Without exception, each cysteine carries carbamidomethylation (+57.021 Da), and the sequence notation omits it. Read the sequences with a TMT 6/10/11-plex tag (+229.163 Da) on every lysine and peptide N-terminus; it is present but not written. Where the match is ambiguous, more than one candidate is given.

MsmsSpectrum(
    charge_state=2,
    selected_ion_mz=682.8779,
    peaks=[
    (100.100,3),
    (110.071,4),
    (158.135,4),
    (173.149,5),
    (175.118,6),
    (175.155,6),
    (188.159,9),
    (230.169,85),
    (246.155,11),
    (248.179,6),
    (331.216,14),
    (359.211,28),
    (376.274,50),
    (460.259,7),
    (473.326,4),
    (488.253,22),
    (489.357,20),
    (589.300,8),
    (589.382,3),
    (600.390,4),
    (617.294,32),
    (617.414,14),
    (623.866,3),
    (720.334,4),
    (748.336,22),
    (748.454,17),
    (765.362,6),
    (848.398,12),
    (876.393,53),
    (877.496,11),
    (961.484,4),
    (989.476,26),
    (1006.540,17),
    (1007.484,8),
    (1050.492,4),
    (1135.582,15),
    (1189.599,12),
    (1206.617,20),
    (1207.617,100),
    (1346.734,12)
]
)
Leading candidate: EEEMQIK [99%]
Modified residues: only the fixed ones
Molecular formula: C53[13C]8H103N11[15N]2O19S
Monoisotopic mass: 1363.7423 Da
Mass error: -0.8 ppm
Cleavages seen: 6 of 6
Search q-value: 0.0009
Protein match: Band 7 domain-containing protein (NEMVEDRAFT_v1g160746, A7RMZ4)
Residues: 253-259
Order not shown by the fragments: none
Peak annotations: whole tag (230.17) | a1 (331.22) | b1 (359.21) | y1 (376.27) | a2 (460.26) | b2 (488.25) | y2 (489.36) | a3 (589.30) | y3-NH3 (600.39) | b3 (617.29) | y3 (617.41) | b4 (748.34) | y4 (748.45) | a5 (848.40) | b5 (876.39) | y5 (877.50) | a6 (961.48) | b6 (989.48) | y6 (1006.54)

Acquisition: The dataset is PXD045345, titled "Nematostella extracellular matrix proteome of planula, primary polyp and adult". The sample was sourced from Nematostella vectensis. Recorded for this sample: material: decellularized mesoglea (extracellular matrix). Protease used: trypsin. Acquired on Q Exactive.